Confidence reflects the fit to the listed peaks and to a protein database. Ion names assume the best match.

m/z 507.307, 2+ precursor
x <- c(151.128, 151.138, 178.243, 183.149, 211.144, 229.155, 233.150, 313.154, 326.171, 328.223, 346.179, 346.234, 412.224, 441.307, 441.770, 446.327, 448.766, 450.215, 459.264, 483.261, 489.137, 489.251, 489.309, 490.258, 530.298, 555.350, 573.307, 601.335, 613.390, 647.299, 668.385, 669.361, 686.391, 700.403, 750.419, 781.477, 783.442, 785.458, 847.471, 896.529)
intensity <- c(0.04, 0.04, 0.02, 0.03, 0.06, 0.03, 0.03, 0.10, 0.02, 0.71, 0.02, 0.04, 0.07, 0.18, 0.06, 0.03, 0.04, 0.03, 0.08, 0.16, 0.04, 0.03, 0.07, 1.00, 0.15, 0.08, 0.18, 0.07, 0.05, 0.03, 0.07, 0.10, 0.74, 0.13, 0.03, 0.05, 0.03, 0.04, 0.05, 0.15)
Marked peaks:
ion	m/z
y3	328.223
y4	441.307
y5	555.350
b3	346.179
b4	459.264
b5	573.307
b6	686.391
b7	783.442
b8	896.529
b6-H2O	668.385
b6-NH3	669.361
int(IP-CO)	183.149
int(IP)	211.144
First choice: TMLLNIPLV (very high)
PTMs: none
Molecular formula: C47H84N10O12S
Calculated monoisotopic mass: 1012.5991 Da
Intensity explained: 50%
Cleavages seen: 6 of 8
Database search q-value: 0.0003
Protein's organism: Homo sapiens
Neutral mass: 1012.599 Da
Residues whose order the peaks leave open: T1-L3
Further peaks fit a co-eluting peptide: VYPGIAVFF, charge 2, m/z 506.78; its peaks: y2 313.154, y3 412.224, y4 483.261, b5 530.298, b6 601.335, b7 700.403, y7 750.419, b8 847.471

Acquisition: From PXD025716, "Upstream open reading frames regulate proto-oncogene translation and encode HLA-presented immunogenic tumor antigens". The sample analysed here came from Homo sapiens. Sample conditions: material: CD34-enriched hematopoietic progenitor cells from mobilized blood; clinical group: benign (no hematological malignancy); extract: HLA class I peptides (W6/32 immunoaffinity); method: nano-LC-MS/MS, Orbitrap Fusion Lumos, CID, positive. The peptides were analyzed without enzymatic digestion. Tandem mass spectra were obtained by CID.